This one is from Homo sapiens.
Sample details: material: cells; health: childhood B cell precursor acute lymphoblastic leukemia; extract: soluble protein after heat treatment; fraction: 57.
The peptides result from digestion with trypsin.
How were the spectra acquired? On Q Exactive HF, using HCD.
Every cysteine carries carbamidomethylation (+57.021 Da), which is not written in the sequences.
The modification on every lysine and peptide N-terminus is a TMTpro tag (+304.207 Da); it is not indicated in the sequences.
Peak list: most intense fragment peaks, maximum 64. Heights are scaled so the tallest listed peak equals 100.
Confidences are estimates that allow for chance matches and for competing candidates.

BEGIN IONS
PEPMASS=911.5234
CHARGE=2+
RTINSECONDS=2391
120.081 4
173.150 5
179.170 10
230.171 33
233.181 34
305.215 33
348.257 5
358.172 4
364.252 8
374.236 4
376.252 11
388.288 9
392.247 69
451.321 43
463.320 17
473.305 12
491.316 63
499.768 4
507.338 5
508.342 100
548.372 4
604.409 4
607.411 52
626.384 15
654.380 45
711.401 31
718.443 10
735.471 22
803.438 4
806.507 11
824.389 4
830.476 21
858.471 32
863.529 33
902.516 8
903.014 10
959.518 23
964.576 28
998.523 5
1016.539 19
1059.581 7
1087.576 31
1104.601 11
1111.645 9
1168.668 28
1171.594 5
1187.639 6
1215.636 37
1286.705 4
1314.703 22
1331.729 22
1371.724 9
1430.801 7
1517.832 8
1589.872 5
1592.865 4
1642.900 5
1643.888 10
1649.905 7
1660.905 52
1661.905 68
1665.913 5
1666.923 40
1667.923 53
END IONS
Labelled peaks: 120.081 Imm-F | 305.215 tag ion | 358.172 int(TGAQ) | 364.252 a1 | 392.247 b1 | 451.321 y1 | 463.320 a2 | 473.305 b2-H2O | 491.316 b2 | 508.342 y2 | 607.411 y3 | 626.384 a3 | 654.380 b3 | 711.401 b4 | 718.443 y4-NH3 | 735.471 y4 | 806.507 y5 | 830.476 a5 | 858.471 b5 | 863.529 y6 | 902.516 precursor-H2O++ | 903.014 precursor-NH3++ | 959.518 b6 | 964.576 y7 | 998.523 b7-H2O | 1016.539 b7 | 1059.581 a8 | 1087.576 b8 | 1111.645 y8 | 1168.668 y9 | 1187.639 a9 | 1215.636 b9 | 1286.705 a10 | 1314.703 b10 | 1331.729 y10 | 1371.724 b11 | 1430.801 y11
Top hit: SVYGFTGAQVGK
Estimated probability: 99%
PTMs: only the fixed ones | Calculated mass: 1821.0282 Da | Share of listed intensity explained: 69% | Cleavages seen: 11 of 11 | Protein: DNA polymerase delta catalytic subunit (POLD1, P28340) | Measured neutral mass: 1821.032 Da | Peptide ends: one end was not made by the enzyme | Order not shown by the fragments: none